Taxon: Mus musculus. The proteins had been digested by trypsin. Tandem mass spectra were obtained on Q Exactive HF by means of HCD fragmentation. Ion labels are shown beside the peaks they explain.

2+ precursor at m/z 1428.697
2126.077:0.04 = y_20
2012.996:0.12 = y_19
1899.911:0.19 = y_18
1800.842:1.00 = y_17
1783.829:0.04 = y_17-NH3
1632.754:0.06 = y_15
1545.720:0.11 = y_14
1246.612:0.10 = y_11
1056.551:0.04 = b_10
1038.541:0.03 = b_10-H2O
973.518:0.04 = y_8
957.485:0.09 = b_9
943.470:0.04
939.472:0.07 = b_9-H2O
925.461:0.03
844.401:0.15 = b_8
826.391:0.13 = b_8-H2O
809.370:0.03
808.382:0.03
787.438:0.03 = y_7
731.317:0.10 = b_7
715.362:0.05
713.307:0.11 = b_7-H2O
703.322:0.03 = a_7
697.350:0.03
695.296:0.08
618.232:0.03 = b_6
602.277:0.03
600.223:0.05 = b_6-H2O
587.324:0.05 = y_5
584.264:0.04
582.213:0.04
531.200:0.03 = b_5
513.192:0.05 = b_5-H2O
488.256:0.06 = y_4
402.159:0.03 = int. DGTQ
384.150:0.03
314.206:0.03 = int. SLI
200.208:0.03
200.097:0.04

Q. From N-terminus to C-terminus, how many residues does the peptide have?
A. Its length is 27 residues.

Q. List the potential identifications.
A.
* EDGTQSLIIVPASPSDSGEWTVVAQNR (very strong)

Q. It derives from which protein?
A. Titin (Ttn, A2ASS6), residues 1515 to 1541.